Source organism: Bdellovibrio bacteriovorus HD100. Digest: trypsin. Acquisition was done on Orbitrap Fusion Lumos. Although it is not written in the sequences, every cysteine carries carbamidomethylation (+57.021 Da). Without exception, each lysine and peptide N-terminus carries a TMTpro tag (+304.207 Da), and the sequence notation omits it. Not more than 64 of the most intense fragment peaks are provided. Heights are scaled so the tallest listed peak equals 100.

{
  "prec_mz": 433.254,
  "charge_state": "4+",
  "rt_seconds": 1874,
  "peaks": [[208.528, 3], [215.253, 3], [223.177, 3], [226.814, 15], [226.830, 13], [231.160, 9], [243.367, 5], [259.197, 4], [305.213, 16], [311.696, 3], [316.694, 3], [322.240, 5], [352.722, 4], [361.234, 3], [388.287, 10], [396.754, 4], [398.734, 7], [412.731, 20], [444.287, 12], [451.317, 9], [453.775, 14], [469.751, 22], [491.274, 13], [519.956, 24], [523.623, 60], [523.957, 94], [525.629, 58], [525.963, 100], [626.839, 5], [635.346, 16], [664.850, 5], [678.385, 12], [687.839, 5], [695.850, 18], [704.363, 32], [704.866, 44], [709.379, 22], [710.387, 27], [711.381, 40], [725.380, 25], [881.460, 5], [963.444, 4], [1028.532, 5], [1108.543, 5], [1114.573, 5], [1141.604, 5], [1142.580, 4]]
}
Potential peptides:
* RSFENANKR (0.90)
PTMs: only the fixed ones
Matched intensity: 15%
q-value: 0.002
Protein's organism: Bdellovibrio bacteriovorus
Precursor neutral mass: 1728.987 Da
Order not shown by the fragments: S2-E4, N7-R9
Peak assignments:
| m/z | ion |
|---|---|
| 469.751 | b(5)²⁺ |
| 412.731 | b(4)²⁺ |
| 635.346 | y(8)²⁺ |
| 305.213 | intact tag |
| 453.775 | y(5)²⁺ |
| 678.385 | b(3)-NH3 |
| 231.160 | b(1)²⁺ |
| 626.839 | y(8)-NH3²⁺ |
| 352.722 | y(3)-NH3²⁺ |
| 396.754 | y(4)²⁺ |
| 361.234 | y(3)²⁺ |